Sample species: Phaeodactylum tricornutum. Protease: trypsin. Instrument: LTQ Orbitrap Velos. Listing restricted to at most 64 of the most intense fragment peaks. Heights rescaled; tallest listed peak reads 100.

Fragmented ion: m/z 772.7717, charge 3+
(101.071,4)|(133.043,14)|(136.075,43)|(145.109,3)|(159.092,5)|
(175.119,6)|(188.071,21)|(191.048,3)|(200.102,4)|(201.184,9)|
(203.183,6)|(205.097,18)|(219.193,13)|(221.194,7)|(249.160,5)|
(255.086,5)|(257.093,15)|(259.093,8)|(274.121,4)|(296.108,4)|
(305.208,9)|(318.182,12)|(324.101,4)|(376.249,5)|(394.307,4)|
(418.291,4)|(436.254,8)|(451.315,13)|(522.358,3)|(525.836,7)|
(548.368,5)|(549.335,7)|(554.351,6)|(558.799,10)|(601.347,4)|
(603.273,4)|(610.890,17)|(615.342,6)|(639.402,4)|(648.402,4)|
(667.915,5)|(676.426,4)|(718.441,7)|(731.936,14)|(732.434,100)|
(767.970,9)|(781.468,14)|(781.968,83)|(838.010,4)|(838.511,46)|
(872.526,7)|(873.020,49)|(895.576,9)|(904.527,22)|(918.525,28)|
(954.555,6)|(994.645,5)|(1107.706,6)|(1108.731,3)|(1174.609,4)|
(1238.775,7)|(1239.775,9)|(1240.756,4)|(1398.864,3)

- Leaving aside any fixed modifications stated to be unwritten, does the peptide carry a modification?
  Yes, the peptide has an iTRAQ 8-plex tag on the N-terminus, an iTRAQ 8-plex tag on K2 and carbamidomethylation on C12.

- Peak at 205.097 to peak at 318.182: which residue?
  Measured gap 113.085 versus residue mass 113.084: a match to leucine or isoleucine (L/I).

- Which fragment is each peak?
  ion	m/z
imm. C(cam)	133.043
imm. Y	136.075
imm. W	159.092
y1	205.097
int. LC[Carbamidomethyl]	274.121
int. C[Carbamidomethyl]Y-CO	296.108
y2	318.182
int. C[Carbamidomethyl]Y	324.101
b1	376.249
b4²⁺	525.836
b5²⁺	554.351
b6²⁺	610.890
b7²⁺	639.402
b8²⁺	667.915
b9²⁺	732.434
b10²⁺	781.968
b11²⁺	838.511
b12²⁺	918.525

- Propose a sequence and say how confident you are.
  1. [iTRAQ8plex]-AK[iTRAQ8plex]ELGIGGEVLC[Carbamidomethyl]YIW | confident, 99%

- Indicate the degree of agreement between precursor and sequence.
  Compared with the calculated m/z (772.7676), the error amounts to +5.3 ppm.